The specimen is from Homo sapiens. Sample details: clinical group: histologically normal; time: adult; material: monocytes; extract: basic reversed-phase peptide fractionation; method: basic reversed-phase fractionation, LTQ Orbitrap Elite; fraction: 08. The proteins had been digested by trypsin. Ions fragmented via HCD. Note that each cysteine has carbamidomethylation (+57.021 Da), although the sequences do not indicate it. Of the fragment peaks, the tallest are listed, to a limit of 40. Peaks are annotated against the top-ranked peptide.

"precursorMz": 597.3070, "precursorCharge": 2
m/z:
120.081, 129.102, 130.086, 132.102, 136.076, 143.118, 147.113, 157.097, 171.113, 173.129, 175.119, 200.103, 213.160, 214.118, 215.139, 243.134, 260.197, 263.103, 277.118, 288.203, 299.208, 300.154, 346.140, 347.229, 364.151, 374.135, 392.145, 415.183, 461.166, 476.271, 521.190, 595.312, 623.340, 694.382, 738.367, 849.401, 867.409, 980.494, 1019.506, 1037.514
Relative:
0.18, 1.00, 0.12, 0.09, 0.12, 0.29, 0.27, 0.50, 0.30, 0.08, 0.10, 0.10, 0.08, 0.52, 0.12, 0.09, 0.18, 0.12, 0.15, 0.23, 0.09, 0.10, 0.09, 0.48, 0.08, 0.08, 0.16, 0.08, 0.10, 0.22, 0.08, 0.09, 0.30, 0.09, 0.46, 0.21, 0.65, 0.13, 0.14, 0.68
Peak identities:
mz,ion
147.113,y1 +K
260.197,y2 +L
347.229,y3 +S
476.271,y4 +E
623.340,y5 +F
738.367,y6 +D
867.409,y7 +E
980.494,y8 +L
1037.514,y9 +G
157.097,b1 +(carb)-L
214.118,b2 +G
130.086,y1-NH3
849.401,y7-H2O
1019.506,y9-H2O
129.102,a1
299.208,a3
143.118,internal-GL-CO
171.113,internal-GL
215.139,internal-LE-CO
243.134,internal-LE
263.103,internal-DF
277.118,internal-FE
300.154,internal-GLE
346.140,internal-FES-H2O
364.151,internal-FES
374.135,internal-EDF-H2O
392.145,internal-EDF
415.183,internal-GLED
521.190,internal-EDFE
120.081,imm. F
Possible sequences:
* (carb)-LGLEDFESLK - very high
Modified residues: carbamylation on the N-terminus
Monoisotopic mass: 1192.5976 Da
Matched intensity: 88%
Taxon: Homo sapiens
Measured neutral mass: 1192.599 Da
Order not fixed by the main ion series: none